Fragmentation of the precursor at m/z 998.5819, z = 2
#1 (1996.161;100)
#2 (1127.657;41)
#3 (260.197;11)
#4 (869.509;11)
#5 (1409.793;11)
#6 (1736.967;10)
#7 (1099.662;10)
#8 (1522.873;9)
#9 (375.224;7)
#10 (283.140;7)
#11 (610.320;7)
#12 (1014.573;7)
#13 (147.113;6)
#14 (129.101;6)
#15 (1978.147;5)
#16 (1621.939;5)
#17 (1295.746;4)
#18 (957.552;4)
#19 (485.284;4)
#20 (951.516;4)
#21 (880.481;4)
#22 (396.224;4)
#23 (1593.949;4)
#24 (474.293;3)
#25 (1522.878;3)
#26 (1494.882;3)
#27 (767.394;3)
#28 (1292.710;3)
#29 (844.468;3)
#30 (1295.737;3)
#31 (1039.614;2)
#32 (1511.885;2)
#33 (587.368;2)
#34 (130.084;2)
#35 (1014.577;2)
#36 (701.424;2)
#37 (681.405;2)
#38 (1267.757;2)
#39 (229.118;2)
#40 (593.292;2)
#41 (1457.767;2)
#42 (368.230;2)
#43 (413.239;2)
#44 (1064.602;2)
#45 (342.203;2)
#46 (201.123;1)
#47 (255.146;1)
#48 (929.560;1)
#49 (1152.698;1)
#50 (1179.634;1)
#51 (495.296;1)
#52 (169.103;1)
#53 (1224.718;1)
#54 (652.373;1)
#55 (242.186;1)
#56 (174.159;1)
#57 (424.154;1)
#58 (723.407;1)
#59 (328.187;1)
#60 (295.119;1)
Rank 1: ISQRPVYLGLPANLVDLK 99%
PTMs: none
Bonds covered: 14 of 17
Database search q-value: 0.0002
Observed mass: 1995.149 Da
Peptide ends: one end was not made by the enzyme
Fragment matches:
129.101: y1-18
130.084: y1-17
147.113: y1
201.123: b2
229.118: internal DL
242.186: y2-18
260.197: y2
283.140: internal PAN
328.187: internal LVD
375.224: y3
396.224: internal LPAN
474.293: y4
485.284: b4
495.296: internal PANLV
610.320: internal PANLVD
681.405: b6
701.424: y6
844.468: b7
869.509: y8
929.560: a8
957.552: b8
1014.573: b9
1039.614: y10
1099.662: a10
1127.657: b10
1152.698: y11
1224.718: b11
1267.757: a12
1295.746: b12
1409.793: b13
1494.882: a14
1511.885: y14
1522.873: b14
1593.949: a15
1621.939: b15
1736.967: b16
1996.161: parent

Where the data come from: Digestion of the proteins employed trypsin.